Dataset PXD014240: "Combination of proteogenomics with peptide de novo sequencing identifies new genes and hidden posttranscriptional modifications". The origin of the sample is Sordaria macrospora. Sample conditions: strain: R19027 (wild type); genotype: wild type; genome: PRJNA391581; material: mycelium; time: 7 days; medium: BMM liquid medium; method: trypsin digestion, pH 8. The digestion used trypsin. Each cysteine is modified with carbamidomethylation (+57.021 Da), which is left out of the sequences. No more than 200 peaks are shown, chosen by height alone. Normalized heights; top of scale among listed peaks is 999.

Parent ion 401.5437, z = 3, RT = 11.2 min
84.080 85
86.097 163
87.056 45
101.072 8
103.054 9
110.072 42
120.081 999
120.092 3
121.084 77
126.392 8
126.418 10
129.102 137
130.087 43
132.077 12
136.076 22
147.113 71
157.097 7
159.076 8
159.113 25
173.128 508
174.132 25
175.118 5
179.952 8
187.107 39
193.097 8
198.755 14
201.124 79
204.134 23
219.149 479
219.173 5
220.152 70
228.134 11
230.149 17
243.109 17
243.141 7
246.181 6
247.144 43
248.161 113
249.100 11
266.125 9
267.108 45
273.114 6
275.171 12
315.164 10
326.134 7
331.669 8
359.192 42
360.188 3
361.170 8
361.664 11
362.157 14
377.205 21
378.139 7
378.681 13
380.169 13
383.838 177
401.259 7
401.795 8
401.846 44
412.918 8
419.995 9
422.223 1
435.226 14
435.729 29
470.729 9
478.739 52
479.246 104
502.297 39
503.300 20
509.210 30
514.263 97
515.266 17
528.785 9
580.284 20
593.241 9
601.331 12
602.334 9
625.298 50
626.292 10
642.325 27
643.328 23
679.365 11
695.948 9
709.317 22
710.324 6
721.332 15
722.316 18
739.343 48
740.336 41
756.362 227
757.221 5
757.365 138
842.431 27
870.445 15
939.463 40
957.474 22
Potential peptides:
* FVSLNQHETK	confident
Monoisotopic mass: 1201.6091 Da; Error: +0.1 ppm; Bonds covered: 8 of 9; From protein: GSA1 (gsa1, B3KYI8); Position in protein: 307-316; Species: Sordaria macrospora; Observed mass: 1201.609 Da
Marked peaks:
84.08 → immonium K-NH3
86.10 → immonium L/I
87.06 → immonium N
101.07 → immonium Q
110.07 → immonium H
120.08 → immonium F
121.08 → immonium F M+1
129.10 → y1-H2O
130.09 → y1-NH3
147.11 → y1
159.11 → int VS-CO
173.13 → int SL-CO
174.13 → int SL-CO M+1
187.11 → int VS
201.12 → int SL
219.15 → a2
220.15 → a2 M+1
228.13 → int LN
230.15 → y2-H2O
243.11 → int NQ
247.14 → b2
248.16 → y2
249.10 → int HE-H2O
266.13 → int QH
267.11 → int HE
315.16 → int SLN
359.19 → y3-H2O
377.21 → y3
378.68 → y6^2
380.17 → int NQH
435.23 → y7^2
478.74 → y8^2
509.21 → int NQHE
514.26 → y4
515.27 → y4 M+1
625.30 → y5-NH3
642.33 → y5
643.33 → y5 M+1
739.34 → y6-NH3
756.36 → y6
757.37 → y6 M+1
939.46 → y8-NH3